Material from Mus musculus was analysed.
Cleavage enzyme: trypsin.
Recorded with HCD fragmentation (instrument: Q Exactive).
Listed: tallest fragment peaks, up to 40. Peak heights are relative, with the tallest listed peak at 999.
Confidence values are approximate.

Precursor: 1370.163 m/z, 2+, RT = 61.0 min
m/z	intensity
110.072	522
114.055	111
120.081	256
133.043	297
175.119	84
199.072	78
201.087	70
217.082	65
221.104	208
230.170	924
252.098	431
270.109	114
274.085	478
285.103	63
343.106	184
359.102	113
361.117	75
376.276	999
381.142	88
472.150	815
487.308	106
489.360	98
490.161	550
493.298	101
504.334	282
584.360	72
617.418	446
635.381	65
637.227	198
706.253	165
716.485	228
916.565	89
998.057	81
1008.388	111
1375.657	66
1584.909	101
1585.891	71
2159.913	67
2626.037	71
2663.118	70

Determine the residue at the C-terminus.
Lysine (K).

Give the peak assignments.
[(376.28, "y1"), (504.33, "y2"), (617.42, "y3"), (716.49, "y4"), (916.57, "y6"), (1584.91, "y12"), (114.06, "b1"), (274.09, "b2"), (361.12, "b3"), (490.16, "b4"), (637.23, "b5"), (1008.39, "b8"), (487.31, "y2-NH3"), (343.11, "b3-H2O"), (472.15, "b4-H2O"), (706.25, "b6-H2O"), (199.07, "int(SE-H2O)"), (201.09, "int(AE)"), (217.08, "int(SE)"), (285.10, "int(HM[+15.9949])"), (110.07, "immonium H"), (120.08, "immonium F"), (133.04, "immonium C(cam)"), (230.17, "intact tag")]

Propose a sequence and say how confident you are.
#1 [+42.0106]-AC[+57.0215]SEFSFHM[+15.9949]PSLEELAEVLQK[+229.1629] (0.99)

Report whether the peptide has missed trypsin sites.
No missed sites.

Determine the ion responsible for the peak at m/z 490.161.
For m/z 490.161, the assignment is b4: the first 4 residues (ACSE), charge 1+.